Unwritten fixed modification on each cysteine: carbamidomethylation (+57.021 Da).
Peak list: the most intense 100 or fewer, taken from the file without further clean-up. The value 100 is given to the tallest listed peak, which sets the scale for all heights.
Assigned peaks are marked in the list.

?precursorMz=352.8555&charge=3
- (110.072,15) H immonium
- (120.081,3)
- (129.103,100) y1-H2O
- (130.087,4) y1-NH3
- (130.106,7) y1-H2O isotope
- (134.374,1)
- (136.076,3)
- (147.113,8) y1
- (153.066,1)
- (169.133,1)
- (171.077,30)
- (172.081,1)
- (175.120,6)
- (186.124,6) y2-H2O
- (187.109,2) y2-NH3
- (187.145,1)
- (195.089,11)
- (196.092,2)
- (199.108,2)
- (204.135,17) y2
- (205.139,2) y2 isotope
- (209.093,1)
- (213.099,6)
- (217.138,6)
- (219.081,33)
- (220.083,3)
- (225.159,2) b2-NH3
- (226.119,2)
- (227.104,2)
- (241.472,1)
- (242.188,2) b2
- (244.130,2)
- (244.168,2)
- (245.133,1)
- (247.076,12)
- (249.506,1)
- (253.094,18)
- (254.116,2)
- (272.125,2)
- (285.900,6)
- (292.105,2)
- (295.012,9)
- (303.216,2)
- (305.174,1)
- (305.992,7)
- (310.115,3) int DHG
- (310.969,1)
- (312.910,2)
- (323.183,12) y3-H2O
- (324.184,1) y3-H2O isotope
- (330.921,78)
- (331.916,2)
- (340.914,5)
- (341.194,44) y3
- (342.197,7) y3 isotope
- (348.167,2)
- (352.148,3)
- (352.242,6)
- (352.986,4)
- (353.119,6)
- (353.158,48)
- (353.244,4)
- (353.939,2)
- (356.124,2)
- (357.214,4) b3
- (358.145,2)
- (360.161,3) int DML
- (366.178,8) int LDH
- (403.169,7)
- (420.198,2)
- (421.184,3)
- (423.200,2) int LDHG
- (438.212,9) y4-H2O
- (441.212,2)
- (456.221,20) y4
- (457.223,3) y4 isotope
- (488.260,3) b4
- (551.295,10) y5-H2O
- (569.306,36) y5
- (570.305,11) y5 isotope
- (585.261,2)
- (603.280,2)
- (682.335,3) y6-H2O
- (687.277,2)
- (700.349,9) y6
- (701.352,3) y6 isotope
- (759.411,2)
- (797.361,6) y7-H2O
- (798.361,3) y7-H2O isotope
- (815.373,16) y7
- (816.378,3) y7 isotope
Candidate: LKDMLDHGK (prob. 0.99)
PTMs: none; Formula: C45H77N13O14S; Calculated monoisotopic mass: 1055.5434 Da; Error: +1.2 ppm; Backbone bonds with an ion: 7 of 8; Protein match: Kelch-like protein 40 (KLHL40, Q2TBA0); Location: 23-31; Organism: Homo sapiens

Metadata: The sample was prepared from Homo sapiens. Fragmentation by HCD.